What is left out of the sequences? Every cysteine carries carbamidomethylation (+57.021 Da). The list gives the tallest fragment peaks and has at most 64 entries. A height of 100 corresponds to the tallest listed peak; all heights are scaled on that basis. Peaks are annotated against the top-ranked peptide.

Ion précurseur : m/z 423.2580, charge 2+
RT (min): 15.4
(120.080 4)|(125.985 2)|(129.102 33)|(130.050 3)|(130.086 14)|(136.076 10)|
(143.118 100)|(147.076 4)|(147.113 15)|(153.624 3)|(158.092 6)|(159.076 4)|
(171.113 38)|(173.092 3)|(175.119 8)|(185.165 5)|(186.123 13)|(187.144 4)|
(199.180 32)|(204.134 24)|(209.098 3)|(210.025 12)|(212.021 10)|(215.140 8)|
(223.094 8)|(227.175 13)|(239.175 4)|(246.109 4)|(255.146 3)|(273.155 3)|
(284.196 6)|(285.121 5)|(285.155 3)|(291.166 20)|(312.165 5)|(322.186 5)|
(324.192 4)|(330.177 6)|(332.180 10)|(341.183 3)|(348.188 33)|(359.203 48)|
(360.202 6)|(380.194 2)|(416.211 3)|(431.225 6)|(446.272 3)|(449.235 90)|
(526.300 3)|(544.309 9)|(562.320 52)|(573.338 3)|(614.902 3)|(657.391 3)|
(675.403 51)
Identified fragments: 147.113 y1 +K, 204.134 y2 +G, 291.166 y3 +S, 348.188 y4 +G, 449.235 y5 +T, 562.320 y6 +I, 675.403 y7 +I, 171.113 b2 +AV, 284.196 b3 +I, 129.102 y1-H2O, 130.086 y1-NH3, 186.123 y2-H2O, 273.155 y3-H2O, 330.177 y4-H2O, 431.225 y5-H2O, 544.309 y6-H2O, 657.391 y7-H2O, 143.118 a2, 159.076 TG internal, 187.144 IT-CO internal, 199.180 II-CO internal, 215.140 IT internal, 227.175 II internal, 246.109 TGS internal
Potential peptides: {"AVIITGSGK": "99%"}
Molecular formula: C37H68N10O12; Calculated monoisotopic mass: 844.5018 Da; Error: -0.4 ppm; Explained intensity: 75%; Measured neutral mass: 844.501 Da

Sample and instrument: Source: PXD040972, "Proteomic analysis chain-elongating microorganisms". Sample conditions: organism: Clostridium kluyveri-dominated enrichment culture; material: cell pellet; medium: mineral medium. Proteolysis was carried out with trypsin. Fragmentation was carried out by HCD, with Q Exactive as the instrument.